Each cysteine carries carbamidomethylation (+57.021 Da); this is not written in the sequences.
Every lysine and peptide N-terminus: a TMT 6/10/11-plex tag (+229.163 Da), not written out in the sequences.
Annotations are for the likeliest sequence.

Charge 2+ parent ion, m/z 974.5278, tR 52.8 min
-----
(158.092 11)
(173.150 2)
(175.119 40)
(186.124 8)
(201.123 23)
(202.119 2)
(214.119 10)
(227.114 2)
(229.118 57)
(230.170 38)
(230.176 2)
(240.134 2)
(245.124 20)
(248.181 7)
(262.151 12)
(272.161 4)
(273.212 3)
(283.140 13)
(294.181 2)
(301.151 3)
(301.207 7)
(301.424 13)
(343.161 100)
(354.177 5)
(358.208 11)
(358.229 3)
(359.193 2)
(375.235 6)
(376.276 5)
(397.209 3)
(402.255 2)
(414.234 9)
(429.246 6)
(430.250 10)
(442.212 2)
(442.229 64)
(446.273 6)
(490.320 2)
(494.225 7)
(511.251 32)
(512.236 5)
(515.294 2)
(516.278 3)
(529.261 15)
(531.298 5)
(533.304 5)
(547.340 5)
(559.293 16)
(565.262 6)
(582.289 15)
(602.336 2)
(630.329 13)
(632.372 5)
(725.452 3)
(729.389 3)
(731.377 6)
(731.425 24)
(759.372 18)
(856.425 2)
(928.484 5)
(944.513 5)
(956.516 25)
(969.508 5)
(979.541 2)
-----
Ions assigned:
  376.276 y1 +K
  490.320 y3 +GG
  547.340 y4 +G
  731.425 y6 +PS
  979.541 y8 +TF
  301.207 b1 +A
  430.250 b2 +E
  559.293 b3 +E
  630.329 b4 +A
  759.372 b5 +E
  856.425 b6 +P
  969.508 b7 +I
  273.212 a1
  402.255 a2
  531.298 a3
  602.336 a4
  731.377 a5
  230.170 cleaved tag
Peptide: AEEAEPITFPSGGGK
Estimated confidence: 0.99
Molecular formula: C81[13C]8H140N18[15N]2O28
Explained intensity: 22%
Backbone bonds with an ion: 11 of 14
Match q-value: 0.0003
Taxon: Mus musculus
Neutral mass: 1947.041 Da

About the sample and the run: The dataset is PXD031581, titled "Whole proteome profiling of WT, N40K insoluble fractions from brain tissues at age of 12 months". Sampled organism(s): Mus musculus. Conditions of this sample: run type: fraction series; material: hippocampus; time: 12 months of age; extract: RIPA-insoluble fraction (8 M urea, 2% SDS); tmt mix: wild type and N40K transgenic; fraction: 32. Digestion was done with trypsin. Recorded with HCD fragmentation (instrument: Q Exactive HF).